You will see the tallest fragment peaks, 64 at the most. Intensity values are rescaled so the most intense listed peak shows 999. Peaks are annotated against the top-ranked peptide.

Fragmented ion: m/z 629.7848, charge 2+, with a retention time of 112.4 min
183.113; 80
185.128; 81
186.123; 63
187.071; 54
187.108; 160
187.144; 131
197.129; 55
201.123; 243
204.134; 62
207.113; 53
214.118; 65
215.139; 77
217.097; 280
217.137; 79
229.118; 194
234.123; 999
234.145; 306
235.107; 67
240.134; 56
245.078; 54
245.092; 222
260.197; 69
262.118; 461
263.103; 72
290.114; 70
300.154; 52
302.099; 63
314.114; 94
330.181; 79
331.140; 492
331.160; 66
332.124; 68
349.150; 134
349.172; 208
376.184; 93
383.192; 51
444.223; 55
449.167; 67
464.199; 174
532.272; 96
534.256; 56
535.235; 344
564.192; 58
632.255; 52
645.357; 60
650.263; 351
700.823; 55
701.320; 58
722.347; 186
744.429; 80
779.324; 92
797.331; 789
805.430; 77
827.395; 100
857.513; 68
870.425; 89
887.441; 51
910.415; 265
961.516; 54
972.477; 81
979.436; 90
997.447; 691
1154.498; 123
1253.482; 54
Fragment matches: int SI-18 183.113 | int DA 187.071 | int SI 201.123 | int FS-28 207.113 | int FS-18 217.097 | a2 234.123 | y2 234.145 | int FS 235.107 | b2-17 245.092 | b2 262.118 | int FD 263.103 | int DAD 302.099 | b3-18 331.140 | y3-18 331.160 | b3-17 332.124 | b3 349.150 | y3 349.172 | int IFD 376.184 | b4-18 444.223 | int FDAD 449.167 | y4 464.199 | y5 535.235 | y6-18 632.255 | y6 650.263 | y7-18 779.324 | y7 797.331 | y8 910.415 | y9-18 979.436 | y9 997.447
Call: NFSIFDADDSK
Posterior probability: 99%
Modifications: none
Precursor error: +2.9 ppm
Backbone bonds with an ion: 8 of 10
Organism: Chlorobaculum tepidum
Measured neutral mass: 1257.555 Da

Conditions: The sample analysed here came from Chlorobaculum tepidum TLS. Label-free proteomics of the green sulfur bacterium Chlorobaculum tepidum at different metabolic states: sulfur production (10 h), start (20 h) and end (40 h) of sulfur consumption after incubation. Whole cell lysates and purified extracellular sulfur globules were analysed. Sample conditions: material: whole cell lysate; time: 20 hours post incubation. Digestion enzyme: trypsin. Fragmentation was carried out by HCD.